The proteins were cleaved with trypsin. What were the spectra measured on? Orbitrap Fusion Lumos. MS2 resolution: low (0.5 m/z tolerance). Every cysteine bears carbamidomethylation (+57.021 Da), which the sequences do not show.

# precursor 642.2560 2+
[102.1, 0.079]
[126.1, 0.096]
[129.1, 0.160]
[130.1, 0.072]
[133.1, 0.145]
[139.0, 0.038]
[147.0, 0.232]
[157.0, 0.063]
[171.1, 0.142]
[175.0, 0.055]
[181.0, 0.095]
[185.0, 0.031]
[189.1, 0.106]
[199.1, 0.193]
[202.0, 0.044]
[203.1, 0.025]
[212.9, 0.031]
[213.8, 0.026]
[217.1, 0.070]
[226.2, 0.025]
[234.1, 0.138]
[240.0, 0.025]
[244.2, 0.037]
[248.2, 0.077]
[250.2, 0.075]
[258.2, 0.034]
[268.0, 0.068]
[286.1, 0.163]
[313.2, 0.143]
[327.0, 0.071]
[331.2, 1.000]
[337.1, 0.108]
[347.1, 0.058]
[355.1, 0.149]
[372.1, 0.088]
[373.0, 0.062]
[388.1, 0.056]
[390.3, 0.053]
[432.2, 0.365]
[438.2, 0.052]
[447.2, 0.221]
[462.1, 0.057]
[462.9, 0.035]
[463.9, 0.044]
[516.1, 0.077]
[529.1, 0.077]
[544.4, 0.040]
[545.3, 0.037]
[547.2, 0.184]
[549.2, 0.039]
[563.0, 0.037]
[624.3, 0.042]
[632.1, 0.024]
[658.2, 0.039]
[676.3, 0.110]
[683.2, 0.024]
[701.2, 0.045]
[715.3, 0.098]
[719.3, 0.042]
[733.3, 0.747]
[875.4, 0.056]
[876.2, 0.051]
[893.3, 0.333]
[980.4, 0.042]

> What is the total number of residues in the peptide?
12 residues in total.

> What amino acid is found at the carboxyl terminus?
Lysine (K).

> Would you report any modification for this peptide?
The answer is no.

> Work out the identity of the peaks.
147.0 y(1) +K, 234.1 y(2) +S, 331.2 y(3) +P, 432.2 y(4) +T, 547.2 y(5) +D, 676.3 y(6) +E, 733.3 y(7) +G, 893.3 y(8) +C, 447.2 y(8)++, 980.4 y(9) +S, 129.1 y(1)-H2O, 313.2 y(3)-H2O, 715.3 y(7)-H2O, 875.4 y(8)-H2O, 199.1 b(2)-H2O, 286.1 b(3)-H2O, 102.1 a(1), 189.1 a(2)

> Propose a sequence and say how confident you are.
ESSSCGEDTPSK (confidence 99%)

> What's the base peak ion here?
Identity of m/z 331.2: y(3) - the last 3 residues (PSK), charge 1+.